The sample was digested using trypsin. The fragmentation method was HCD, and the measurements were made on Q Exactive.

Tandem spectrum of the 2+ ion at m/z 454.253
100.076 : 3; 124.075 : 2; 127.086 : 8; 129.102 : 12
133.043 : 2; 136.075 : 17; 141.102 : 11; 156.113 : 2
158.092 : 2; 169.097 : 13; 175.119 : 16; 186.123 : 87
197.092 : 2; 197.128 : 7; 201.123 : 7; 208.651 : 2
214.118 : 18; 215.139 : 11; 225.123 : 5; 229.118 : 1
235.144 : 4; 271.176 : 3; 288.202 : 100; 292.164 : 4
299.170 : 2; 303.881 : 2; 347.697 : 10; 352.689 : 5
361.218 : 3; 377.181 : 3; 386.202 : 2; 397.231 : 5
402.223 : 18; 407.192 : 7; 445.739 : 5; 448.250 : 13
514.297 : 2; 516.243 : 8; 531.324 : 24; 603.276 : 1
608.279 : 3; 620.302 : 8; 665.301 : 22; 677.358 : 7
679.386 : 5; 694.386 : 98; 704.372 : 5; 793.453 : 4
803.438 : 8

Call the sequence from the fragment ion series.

Charge 2+ and m/z 454.253 put the neutral mass of the precursor at 906.491 Da.

The y series goes from the C-terminus, and its starting value is water plus a proton (19.018):
y1 175.119: +156.101 = R
y2 288.202: +113.083 = L/I
y4 531.324: +243.122 = possibly D + K, or R + S
y5 694.386: +163.062 = Y
y6 793.453: +99.067 = V
From the end of the y ladder to the whole peptide (MH+): 114.05 = N

Starting from a proton (1.007), the b series reads from the N-terminus:
b2 214.118: +213.111 = possibly G + R, or N + V
b3 377.181: +163.063 = Y
b5 620.302: +243.121 = possibly D + K, or R + S
Taking water and the last b ion from MH+ leaves 269.19 = possibly L/I + R

That gives NVY{243.121}LR; these steps do not settle the rest. L is written for L/I.

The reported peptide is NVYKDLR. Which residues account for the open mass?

243.121 = KD (calculated 243.122)
Calculated mass 906.492 Da; observed 906.491 Da.

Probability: 98%
Fragment annotation: 136.075 (imm Y), 158.092 (y1-NH3), 175.119 (y1), 186.123 (a2), 197.092 (b2-NH3), 201.123 (DL-CO internal), 214.118 (b2), 229.118 (DL internal), 271.176 (y2-NH3), 288.202 (y2), 292.164 (YK internal), 347.697 (y5^2), 377.181 (b3), 386.202 (y3-NH3), 397.231 (y6^2), 407.192 (YKD internal), 445.739 (prec-NH3^2), 514.297 (y4-NH3), 531.324 (y4), 603.276 (b5-NH3), 620.302 (b5), 677.358 (y5-NH3), 694.386 (y5), 793.453 (y6)
Likely also present: ELGC[+57.0215]SSVR (2+, m/z 454.22): 361.218 (y3), 448.250 (y4), 608.279 (y5), 665.301 (y6)